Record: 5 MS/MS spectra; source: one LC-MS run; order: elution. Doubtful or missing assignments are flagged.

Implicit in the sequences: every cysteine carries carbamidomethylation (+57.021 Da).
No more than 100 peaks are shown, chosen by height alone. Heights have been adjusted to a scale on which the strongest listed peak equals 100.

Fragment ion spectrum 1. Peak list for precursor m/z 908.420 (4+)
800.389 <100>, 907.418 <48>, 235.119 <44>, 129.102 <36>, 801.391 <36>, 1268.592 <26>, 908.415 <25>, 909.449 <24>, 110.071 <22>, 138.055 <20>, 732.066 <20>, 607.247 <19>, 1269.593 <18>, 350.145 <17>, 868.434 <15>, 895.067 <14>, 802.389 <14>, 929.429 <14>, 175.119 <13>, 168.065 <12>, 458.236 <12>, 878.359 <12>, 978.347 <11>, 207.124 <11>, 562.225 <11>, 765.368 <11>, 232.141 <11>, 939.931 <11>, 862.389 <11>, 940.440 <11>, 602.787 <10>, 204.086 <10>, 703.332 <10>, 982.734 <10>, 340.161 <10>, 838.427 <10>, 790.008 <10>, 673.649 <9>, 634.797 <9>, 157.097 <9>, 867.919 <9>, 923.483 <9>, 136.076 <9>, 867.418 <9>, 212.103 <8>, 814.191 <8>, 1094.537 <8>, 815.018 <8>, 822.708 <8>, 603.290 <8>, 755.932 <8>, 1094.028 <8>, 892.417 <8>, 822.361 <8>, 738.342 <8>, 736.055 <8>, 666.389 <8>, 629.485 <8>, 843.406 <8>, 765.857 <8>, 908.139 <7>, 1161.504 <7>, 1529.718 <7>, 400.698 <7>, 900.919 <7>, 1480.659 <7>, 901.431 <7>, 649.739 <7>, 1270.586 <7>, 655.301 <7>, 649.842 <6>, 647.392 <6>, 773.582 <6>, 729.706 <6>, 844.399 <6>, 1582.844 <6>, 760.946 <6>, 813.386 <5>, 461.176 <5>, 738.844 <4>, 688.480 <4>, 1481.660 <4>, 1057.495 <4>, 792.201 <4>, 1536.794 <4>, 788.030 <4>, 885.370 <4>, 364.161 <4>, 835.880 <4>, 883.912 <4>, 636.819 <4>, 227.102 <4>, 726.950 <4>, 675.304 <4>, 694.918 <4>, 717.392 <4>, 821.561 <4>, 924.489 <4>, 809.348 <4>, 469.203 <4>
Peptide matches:
* GVDPHEQDIRAEQPVEPHDPDPNQEPGSTPEGR as its M+1 isotope 90%
PTMs: none | Elemental formula: C151H229N47O58 | Share of listed intensity explained: 42% | Observed mass: 3629.651 Da (M+1 peak) | Stretches of unproven order: G1-V2, D3-D8, I9-Q13, P14-E16, P17-D19, P20-D21, P22-N23, G27-T29, P30-E31
Fragment matches:
m/z 175.119: y1
m/z 232.141: y2
m/z 458.236: y4
m/z 703.332: y7
m/z 800.389: y8
m/z 400.698: y8^2
m/z 929.429: y9
m/z 1057.495: y10
m/z 1268.592: y12
m/z 634.797: y12^2
m/z 1480.659: y14
m/z 157.097: b2
m/z 878.359: b8
m/z 738.342: b13^2
m/z 900.919: b16^2
m/z 788.030: b21^3
m/z 892.417: b16-NH3^2
m/z 129.102: a2
m/z 340.161: int(PNQ)
m/z 350.145: int(DPH)
m/z 364.161: int(PHE)
m/z 469.203: int(PNQE)
m/z 562.225: int(PHDPD)
m/z 607.247: int(PHEQD)
m/z 110.071: imm H
m/z 738.844: b13^2 13C
m/z 801.391: y8 13C
m/z 802.389: y8 13C2
m/z 1269.593: y12 13C
m/z 1270.586: y12 13C2
m/z 1481.660: y14 13C

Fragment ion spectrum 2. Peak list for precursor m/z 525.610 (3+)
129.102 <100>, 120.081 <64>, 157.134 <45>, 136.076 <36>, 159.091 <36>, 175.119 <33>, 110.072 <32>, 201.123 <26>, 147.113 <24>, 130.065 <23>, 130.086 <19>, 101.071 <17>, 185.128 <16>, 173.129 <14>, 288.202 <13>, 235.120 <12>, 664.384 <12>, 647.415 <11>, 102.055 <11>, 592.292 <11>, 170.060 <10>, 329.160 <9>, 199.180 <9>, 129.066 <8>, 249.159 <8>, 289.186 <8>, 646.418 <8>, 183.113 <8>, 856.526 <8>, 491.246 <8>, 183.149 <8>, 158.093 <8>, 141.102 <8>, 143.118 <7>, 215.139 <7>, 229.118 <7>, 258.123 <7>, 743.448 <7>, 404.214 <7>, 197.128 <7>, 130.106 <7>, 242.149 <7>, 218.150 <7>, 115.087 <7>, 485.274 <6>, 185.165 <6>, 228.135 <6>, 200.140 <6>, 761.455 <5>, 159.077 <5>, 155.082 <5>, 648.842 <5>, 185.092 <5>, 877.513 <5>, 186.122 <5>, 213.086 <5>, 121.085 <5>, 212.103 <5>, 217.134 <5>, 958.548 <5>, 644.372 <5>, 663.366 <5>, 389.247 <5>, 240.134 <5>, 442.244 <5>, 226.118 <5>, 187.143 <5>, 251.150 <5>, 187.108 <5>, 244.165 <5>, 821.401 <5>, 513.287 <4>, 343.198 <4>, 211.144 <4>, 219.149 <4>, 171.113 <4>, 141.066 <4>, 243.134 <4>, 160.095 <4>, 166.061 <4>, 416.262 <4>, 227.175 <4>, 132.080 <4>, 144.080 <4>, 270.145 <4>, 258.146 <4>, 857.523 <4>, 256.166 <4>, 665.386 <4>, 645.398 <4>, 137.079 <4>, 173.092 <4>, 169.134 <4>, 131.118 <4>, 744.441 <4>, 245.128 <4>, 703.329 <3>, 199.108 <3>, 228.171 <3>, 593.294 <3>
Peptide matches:
* AIWAALQTQTSN(+0.98)AAK 99%
PTMs: deamidation on N12 | Elemental formula: C69H111N19O23 | Share of listed intensity explained: 38% | Observed mass: 1573.808 Da | Stretches of unproven order: A1-I2, W3-A4, L6-Q7, T8-Q9
Fragment matches:
m/z 147.113: y1
m/z 218.150: y2
m/z 289.186: y3
m/z 404.214: y4
m/z 491.246: y5
m/z 592.292: y6
m/z 821.401: y8
m/z 185.128: b2
m/z 442.244: b4
m/z 513.287: b5
m/z 129.102: y1-H2O
m/z 130.086: y1-NH3
m/z 200.140: y2-H2O
m/z 201.123: y2-NH3
m/z 703.329: y7-NH3
m/z 157.134: a2
m/z 256.166: int(AAL)
m/z 329.160: int(WAA)
m/z 343.198: int(LQT)
m/z 101.071: imm Q
m/z 159.091: imm W
m/z 130.106: y1-H2O 13C
m/z 160.095: imm W 13C
m/z 593.294: y6 13C

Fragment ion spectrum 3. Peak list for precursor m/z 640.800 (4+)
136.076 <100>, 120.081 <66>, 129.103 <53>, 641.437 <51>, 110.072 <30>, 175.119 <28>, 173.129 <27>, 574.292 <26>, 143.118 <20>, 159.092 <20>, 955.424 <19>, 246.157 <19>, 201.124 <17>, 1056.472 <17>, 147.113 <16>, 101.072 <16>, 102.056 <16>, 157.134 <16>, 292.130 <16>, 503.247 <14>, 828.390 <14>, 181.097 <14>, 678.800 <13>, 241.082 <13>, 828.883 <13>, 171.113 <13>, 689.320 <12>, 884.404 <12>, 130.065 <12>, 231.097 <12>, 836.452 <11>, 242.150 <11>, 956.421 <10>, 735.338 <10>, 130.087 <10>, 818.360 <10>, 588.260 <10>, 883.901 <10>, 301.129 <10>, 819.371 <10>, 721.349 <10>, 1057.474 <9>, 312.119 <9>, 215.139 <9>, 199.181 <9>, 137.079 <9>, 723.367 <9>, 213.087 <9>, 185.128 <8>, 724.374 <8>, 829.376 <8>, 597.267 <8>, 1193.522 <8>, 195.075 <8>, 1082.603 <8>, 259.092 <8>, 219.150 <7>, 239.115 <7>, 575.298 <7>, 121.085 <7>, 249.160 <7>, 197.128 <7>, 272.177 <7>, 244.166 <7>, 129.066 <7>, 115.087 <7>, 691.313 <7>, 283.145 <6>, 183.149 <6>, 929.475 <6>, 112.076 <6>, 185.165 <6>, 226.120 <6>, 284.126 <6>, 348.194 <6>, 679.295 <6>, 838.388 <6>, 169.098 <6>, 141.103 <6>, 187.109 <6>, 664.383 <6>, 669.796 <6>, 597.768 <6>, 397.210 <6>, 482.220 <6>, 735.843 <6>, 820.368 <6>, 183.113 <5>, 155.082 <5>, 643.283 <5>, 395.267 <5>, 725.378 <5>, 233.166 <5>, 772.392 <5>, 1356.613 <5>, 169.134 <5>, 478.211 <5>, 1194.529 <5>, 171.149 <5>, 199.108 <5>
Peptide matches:
* EEALGLYQ(+0.98)WIYHTHEDAQEAR 75%
* EEALGLYQWIYHTHEDAQEAR as its M+1 isotope 25%
Observed mass: 2559.171 Da
Fragment matches (best match):
m/z 175.119: y1
m/z 246.157: y2
m/z 503.247: y4
m/z 574.292: y5
m/z 689.320: y6
m/z 818.360: y7
m/z 955.424: y8
m/z 478.211: y8^2
m/z 1056.472: y9
m/z 1193.522: y10
m/z 597.267: y10^2
m/z 1356.613: y11
m/z 678.800: y11^2
m/z 735.338: y12^2
m/z 828.390: y13^2
m/z 259.092: b2
m/z 588.260: y10-H2O^2
m/z 669.796: y11-H2O^2
m/z 883.901: y14-H2O^2
m/z 884.404: y14-NH3^2
m/z 241.082: b2-H2O
m/z 312.119: b3-H2O
m/z 482.220: b5-H2O
m/z 102.056: a1
m/z 231.097: a2
m/z 242.150: int(ALG)
m/z 101.072: imm Q
m/z 110.072: imm H
m/z 136.076: imm Y
m/z 159.092: imm W
m/z 137.079: imm Y 13C
m/z 575.298: y5 13C
m/z 597.768: y10^2 13C
m/z 679.295: y11^2 13C
m/z 735.843: y12^2 13C
m/z 819.371: y7 13C
m/z 820.368: y7 13C2
m/z 956.421: y8 13C
m/z 1057.474: y9 13C
m/z 1194.529: y10 13C

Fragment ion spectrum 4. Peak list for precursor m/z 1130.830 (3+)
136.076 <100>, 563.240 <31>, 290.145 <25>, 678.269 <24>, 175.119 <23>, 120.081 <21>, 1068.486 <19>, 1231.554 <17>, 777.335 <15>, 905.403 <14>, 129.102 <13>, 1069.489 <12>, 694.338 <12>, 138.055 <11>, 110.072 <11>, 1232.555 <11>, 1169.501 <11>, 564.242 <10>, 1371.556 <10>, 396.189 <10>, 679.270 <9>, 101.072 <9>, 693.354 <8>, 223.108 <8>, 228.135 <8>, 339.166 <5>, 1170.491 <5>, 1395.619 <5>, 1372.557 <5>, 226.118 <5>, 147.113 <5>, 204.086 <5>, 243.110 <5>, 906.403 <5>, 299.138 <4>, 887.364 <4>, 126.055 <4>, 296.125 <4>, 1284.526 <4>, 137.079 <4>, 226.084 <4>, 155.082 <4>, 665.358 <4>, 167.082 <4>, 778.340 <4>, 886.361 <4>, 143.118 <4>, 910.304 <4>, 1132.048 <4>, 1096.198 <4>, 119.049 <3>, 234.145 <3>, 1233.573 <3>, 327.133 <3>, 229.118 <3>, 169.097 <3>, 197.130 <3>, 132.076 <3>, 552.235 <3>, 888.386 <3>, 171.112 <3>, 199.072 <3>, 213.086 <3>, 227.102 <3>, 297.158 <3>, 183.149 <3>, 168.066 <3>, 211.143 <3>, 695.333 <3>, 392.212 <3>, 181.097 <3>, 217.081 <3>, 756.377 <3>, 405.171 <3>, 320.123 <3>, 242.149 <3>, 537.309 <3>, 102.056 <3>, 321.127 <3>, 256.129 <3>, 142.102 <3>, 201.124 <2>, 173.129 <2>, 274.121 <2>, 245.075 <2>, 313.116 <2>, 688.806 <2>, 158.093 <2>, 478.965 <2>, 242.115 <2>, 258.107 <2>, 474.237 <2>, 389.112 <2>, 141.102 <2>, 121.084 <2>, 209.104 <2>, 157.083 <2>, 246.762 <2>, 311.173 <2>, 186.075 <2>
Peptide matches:
* (+42.01)-QNLGLMTPDYYYYLNQSDTYQVDGTDDR 90%
PTMs: acetylation on the N-terminus | Elemental formula: C148H212N36O54S | Share of listed intensity explained: 50% | Observed mass: 3389.468 Da | Stretches of unproven order: Q1-Q16, T19-Y20, G24-T25
Fragment matches:
m/z 175.119: y1
m/z 290.145: y2
m/z 405.171: y3
m/z 563.240: y5
m/z 678.269: y6
m/z 777.335: y7
m/z 905.403: y8
m/z 1169.501: y10
m/z 1284.526: y11
m/z 1371.556: y12
m/z 158.093: y1-NH3
m/z 143.118: int(LG-CO)
m/z 171.112: int(LG)
m/z 199.072: int(DT-H2O)
m/z 213.086: int(PD)
m/z 217.081: int(DT)
m/z 228.135: int(NL)
m/z 243.110: int(NQ)
m/z 299.138: int(YY-CO)
m/z 327.133: int(YY)
m/z 101.072: imm Q
m/z 136.076: imm Y
m/z 137.079: imm Y 13C
m/z 564.242: y5 13C
m/z 679.270: y6 13C
m/z 778.340: y7 13C
m/z 906.403: y8 13C
m/z 1372.557: y12 13C

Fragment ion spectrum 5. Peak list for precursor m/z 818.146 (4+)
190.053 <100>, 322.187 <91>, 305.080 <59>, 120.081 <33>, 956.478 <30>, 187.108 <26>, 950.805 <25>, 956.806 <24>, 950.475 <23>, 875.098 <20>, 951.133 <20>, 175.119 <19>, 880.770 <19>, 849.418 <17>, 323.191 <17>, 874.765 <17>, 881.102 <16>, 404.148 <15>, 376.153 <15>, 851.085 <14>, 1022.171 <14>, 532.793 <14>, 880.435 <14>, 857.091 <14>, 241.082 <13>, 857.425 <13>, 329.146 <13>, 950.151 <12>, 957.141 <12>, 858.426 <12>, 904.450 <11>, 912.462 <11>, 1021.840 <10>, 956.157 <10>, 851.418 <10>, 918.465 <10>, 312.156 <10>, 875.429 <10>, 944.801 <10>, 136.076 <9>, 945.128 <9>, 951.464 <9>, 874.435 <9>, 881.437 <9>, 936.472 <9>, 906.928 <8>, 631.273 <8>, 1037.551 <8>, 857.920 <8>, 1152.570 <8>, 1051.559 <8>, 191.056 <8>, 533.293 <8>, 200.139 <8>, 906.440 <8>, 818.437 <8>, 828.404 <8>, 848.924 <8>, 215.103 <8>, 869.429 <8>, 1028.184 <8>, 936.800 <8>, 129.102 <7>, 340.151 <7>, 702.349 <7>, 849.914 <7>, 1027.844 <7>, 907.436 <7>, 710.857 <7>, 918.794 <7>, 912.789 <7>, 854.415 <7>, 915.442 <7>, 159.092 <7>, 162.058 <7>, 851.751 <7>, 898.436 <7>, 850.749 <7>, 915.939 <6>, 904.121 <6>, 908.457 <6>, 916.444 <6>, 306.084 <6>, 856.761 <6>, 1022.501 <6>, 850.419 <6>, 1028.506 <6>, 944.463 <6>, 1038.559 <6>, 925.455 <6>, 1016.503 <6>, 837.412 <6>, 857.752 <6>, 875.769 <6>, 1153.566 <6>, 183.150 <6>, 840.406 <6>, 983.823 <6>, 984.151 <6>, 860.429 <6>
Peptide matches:
* (+42.01)-M(+15.99)DVNIAPLRAWDDFFPGSDRFARPDFR 99%
PTMs: acetylation on the N-terminus and oxidation on M1 | Elemental formula: C148H213N41O42S | Share of listed intensity explained: 54% | Observed mass: 3268.555 Da | Stretches of unproven order: N4-I5, P7-L8, R9-D12, D13-F15, P16-D19, R20-D25
Fragment matches:
m/z 175.119: y1
m/z 322.187: y2
m/z 532.793: y8^2
m/z 710.857: y12^2
m/z 915.442: y15^2
m/z 856.761: y21^3
m/z 880.435: y22^3
m/z 956.157: y24^3
m/z 190.053: b1
m/z 305.080: b2
m/z 404.148: b3
m/z 631.273: b5
m/z 912.462: b8
m/z 702.349: y12-NH3^2
m/z 848.924: y14-H2O^2
m/z 849.418: y14-NH3^2
m/z 906.440: y15-H2O^2
m/z 906.928: y15-NH3^2
m/z 241.082: b2-CH4SO
m/z 340.151: b3-CH4SO
m/z 162.058: a1
m/z 376.153: a3
m/z 187.108: int(DV-CO)
m/z 215.103: int(DV)
m/z 329.146: int(DVN)
m/z 120.081: imm F
m/z 159.092: imm W
m/z 191.056: b1 13C
m/z 306.084: b2 13C
m/z 323.191: y2 13C
m/z 533.293: y8^2 13C
m/z 849.914: y14-NH3^2 13C
m/z 850.419: y14-NH3^2 13C2
m/z 857.091: y21^3 13C
m/z 857.425: y21^3 13C2
m/z 880.770: y22^3 13C
m/z 881.102: y22^3 13C2
m/z 881.437: y22^3 13C3
m/z 907.436: y15-NH3^2 13C
m/z 915.939: y15^2 13C
m/z 916.444: y15^2 13C2

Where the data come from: The biological source of the sample is Homo sapiens. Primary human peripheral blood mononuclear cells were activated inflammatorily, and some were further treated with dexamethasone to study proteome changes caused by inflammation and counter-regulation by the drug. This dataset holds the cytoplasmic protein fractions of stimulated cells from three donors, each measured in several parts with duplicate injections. Sample conditions: material: peripheral blood mononuclear cells; treatment: inflammatory stimulation; extract: cytoplasmic protein fraction; method: Q Exactive, shotgun LC-MS/MS. Digest: trypsin. The fragmentation method was HCD.